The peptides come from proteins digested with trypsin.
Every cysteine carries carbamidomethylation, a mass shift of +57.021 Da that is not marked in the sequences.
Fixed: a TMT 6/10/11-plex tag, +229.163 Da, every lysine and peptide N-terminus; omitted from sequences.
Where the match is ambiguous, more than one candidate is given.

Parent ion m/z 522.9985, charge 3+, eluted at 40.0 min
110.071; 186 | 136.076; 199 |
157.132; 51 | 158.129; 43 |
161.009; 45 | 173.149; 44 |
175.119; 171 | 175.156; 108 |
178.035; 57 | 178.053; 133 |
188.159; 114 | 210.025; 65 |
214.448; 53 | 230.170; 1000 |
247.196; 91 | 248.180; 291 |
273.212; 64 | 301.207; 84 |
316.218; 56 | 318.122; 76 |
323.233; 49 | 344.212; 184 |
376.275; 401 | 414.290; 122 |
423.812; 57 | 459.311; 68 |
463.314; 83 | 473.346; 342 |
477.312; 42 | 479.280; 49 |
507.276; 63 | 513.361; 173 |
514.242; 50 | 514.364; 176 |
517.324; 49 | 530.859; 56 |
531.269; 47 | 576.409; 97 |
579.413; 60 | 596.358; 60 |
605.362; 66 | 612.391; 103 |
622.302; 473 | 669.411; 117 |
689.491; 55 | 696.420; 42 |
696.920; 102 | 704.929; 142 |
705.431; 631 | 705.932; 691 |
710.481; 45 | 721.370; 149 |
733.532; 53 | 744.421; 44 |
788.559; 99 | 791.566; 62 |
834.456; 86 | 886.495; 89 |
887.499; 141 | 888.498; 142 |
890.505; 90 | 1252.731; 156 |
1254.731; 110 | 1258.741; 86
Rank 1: NYDVIKK [very strong]
Molecular formula: C64[13C]12H126N13[15N]3O18
Error: -0.8 ppm
Intensity explained: 38%
Bond coverage: 6 of 6
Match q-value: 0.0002
Order taken from the database: none
Matched peaks:
110.071; 186 "none" | 136.076; 199 "Y immonium" |
157.132; 51 "none" | 158.129; 43 "none" |
161.009; 45 "none" | 173.149; 44 "none" |
175.119; 171 "none" | 175.156; 108 "none" |
178.035; 57 "none" | 178.053; 133 "none" |
188.159; 114 "none" | 210.025; 65 "none" |
214.448; 53 "none" | 230.170; 1000 "intact tag" |
247.196; 91 "none" | 248.180; 291 "none" |
273.212; 64 "none" | 301.207; 84 "none" |
316.218; 56 "a1" | 318.122; 76 "none" |
323.233; 49 "none" | 344.212; 184 "b1" |
376.275; 401 "y1" | 414.290; 122 "none" |
423.812; 57 "y3++" | 459.311; 68 "none" |
463.314; 83 "none" | 473.346; 342 "y4++" |
477.312; 42 "none" | 479.280; 49 "a2" |
507.276; 63 "b2" | 513.361; 173 "none" |
514.242; 50 "none" | 514.364; 176 "none" |
517.324; 49 "precursor-NH3+++" | 530.859; 56 "y5++" |
531.269; 47 "none" | 576.409; 97 "none" |
579.413; 60 "none" | 596.358; 60 "b6++" |
605.362; 66 "none" | 612.391; 103 "y6++" |
622.302; 473 "b3" | 669.411; 117 "none" |
689.491; 55 "none" | 696.420; 42 "none" |
696.920; 102 "none" | 704.929; 142 "none" |
705.431; 631 "none" | 705.932; 691 "none" |
710.481; 45 "none" | 721.370; 149 "b4" |
733.532; 53 "y2" | 744.421; 44 "none" |
788.559; 99 "none" | 791.566; 62 "none" |
834.456; 86 "b5" | 886.495; 89 "none" |
887.499; 141 "none" | 888.498; 142 "none" |
890.505; 90 "none" | 1252.731; 156 "none" |
1254.731; 110 "none" | 1258.741; 86 "none"